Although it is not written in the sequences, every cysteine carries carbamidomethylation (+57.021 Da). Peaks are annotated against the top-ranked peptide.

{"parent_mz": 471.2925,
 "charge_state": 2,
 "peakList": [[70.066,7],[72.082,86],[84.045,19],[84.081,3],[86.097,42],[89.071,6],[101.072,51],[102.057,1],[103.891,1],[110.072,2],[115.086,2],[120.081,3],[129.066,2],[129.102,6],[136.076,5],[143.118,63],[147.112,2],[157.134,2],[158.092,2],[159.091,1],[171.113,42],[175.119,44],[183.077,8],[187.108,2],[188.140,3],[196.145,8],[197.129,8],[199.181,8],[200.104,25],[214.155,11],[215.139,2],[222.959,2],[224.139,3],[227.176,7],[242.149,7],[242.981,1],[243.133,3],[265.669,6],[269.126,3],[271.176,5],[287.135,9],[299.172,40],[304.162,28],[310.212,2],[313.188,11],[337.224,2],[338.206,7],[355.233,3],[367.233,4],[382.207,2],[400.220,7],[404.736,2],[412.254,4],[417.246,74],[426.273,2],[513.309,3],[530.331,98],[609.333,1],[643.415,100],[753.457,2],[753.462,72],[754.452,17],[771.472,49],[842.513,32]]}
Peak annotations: 175.12 = y1 +R, 304.16 = y2 +E, 417.25 = y3 +I, 530.33 = y4 +I, 265.67 = y4^2+, 643.42 = y5 +L, 771.47 = y6 +Q, 842.51 = y7 +A, 171.11 = b2 +VA, 299.17 = b3 +Q, 412.25 = b4 +L, 158.09 = y1-NH3, 287.14 = y2-NH3, 400.22 = y3-NH3, 513.31 = y4-NH3, 753.46 = y6-H2O, 754.45 = y6-NH3, 143.12 = a2, 271.18 = a3, 199.18 = internal LI-CO, 200.10 = internal AQ, 214.16 = internal QL-CO, 215.14 = internal IE-CO, 227.18 = internal LI, 242.15 = internal QL, 243.13 = internal IE, 313.19 = internal AQL, 355.23 = internal QLI, 426.27 = internal AQLI, 72.08 = immonium V, 84.05 = immonium E-H2O, 86.10 = immonium L/I, 101.07 = immonium Q, 102.06 = immonium E
Possible sequences:
#1 VAQLIIER: almost certain
Modifications: none
Formula: C42H76N12O12
Mass error: -0.1 ppm
Cleavages seen: 7 of 7
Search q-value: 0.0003
Protein: Deoxyuridine 5'-triphosphate nucleotidohydrolase (BJF96_g2207, A0A2J8F3H2)
Order taken from the database: none

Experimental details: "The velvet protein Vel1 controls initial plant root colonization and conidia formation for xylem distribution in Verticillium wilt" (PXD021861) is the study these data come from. The sample analysed here came from Verticillium dahliae JR2. Conditions of this sample: strain: JR2; material: mycelium; medium: potato dextrose medium; time: 72 h growth; extract: GFP-Trap affinity pull-down. The digest was prepared with trypsin. Instrument: Q Exactive HF. Fragment peaks have been charge-reduced to 1+ wherever their charge could be determined.